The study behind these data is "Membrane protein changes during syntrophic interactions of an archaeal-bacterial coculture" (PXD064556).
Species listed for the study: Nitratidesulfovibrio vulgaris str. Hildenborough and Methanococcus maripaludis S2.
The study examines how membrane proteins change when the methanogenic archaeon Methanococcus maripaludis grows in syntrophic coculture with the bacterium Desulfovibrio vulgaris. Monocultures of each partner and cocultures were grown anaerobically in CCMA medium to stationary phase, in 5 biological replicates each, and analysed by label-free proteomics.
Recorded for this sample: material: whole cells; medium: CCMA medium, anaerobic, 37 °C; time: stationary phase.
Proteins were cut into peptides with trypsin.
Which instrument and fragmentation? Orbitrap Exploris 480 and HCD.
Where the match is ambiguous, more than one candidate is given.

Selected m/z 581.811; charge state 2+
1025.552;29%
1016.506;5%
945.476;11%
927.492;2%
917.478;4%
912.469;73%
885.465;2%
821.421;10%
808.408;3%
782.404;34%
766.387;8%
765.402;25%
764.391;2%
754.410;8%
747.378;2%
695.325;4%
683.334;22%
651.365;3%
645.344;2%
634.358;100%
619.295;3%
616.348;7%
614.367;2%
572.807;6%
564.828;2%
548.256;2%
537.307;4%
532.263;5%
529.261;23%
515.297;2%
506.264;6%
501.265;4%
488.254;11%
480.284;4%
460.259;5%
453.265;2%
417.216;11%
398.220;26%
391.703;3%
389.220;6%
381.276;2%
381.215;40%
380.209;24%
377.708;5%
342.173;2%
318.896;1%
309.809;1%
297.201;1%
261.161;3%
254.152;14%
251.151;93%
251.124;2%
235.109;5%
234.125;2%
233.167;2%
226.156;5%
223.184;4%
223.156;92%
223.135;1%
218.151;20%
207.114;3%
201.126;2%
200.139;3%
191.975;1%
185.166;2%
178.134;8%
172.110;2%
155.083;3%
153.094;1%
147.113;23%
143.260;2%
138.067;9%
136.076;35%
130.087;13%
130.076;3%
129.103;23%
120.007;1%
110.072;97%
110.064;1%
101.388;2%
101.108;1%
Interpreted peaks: 147.113 = y1, 218.151 = y2, 381.215 = y3, 480.284 = y4, 537.307 = y5, 634.358 = y6, 765.402 = y7, 912.469 = y8, 1025.552 = y9, 251.151 = b2, 398.220 = b3, 529.261 = b4, 683.334 = b6, 342.173 = b6++, 782.404 = b7, 391.703 = b7++, 945.476 = b8, 1016.506 = b9, 129.103 = y1-H2O, 130.087 = y1-NH3, 200.139 = y2-H2O, 201.126 = y2-NH3, 380.209 = b3-H2O, 764.391 = b7-H2O, 223.156 = a2, 501.265 = a4, 754.410 = a7, 917.478 = a8, 572.807 = parent-H2O++, 155.083 = internal PG, 207.114 = internal YA-CO, 233.167 = internal LF-CO, 235.109 = internal YA, 254.152 = internal PGV, 261.161 = internal LF, 417.216 = internal PGVY, 488.254 = internal PGVYA, 101.108 = K immonium, 110.072 = H immonium, 136.076 = Y immonium
Ranking:
  HLFMPGVYAK [0.99]
PTMs: none
Calculated mass: 1161.6005 Da
Intensity explained: 87%
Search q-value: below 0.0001
Species: Nitratidesulfovibrio vulgaris
Measured neutral mass: 1161.607 Da